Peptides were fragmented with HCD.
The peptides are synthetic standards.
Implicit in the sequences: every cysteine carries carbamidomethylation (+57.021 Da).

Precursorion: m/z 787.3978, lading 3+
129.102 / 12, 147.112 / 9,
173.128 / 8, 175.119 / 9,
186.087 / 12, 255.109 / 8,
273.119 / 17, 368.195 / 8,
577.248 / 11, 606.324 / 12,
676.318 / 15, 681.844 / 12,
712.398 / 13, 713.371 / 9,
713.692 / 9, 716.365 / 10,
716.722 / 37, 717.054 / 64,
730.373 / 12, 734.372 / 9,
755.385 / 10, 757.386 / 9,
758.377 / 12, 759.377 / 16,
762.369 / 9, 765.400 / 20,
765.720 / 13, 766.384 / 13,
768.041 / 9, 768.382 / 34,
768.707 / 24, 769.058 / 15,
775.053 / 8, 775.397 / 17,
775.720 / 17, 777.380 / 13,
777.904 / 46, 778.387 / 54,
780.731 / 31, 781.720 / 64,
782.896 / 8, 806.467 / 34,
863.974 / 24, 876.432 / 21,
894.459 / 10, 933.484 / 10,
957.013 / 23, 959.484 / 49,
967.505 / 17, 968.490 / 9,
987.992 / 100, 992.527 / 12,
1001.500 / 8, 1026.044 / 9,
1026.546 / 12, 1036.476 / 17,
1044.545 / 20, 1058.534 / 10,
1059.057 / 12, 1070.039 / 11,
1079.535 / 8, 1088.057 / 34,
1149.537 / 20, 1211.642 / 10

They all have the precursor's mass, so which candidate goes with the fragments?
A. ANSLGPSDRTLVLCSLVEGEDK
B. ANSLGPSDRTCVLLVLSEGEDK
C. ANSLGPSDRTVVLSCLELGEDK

A
Ion matches (b and y): 15 for A, 10 for B and 8 for C.

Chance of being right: 99%
Peak labels: 147.112 (y1), 577.248 (y5), 676.318 (y6), 876.432 (y8), 1036.476 (y9), 1149.537 (y10), 959.484 (y17++), 987.992 (y18++), 1044.545 (y19++), 1088.057 (y20++), 186.087 (b2), 273.119 (b3), 1211.642 (b12), 606.324 (b12++), 957.013 (b18++), 129.102 (y1-H2O), 1079.535 (y20-NH3++), 255.109 (b3-H2O), 368.195 (b4-H2O), 734.372 (b14-NH3++), 777.380 (b15-H2O++), 781.720 (parent-NH3+++)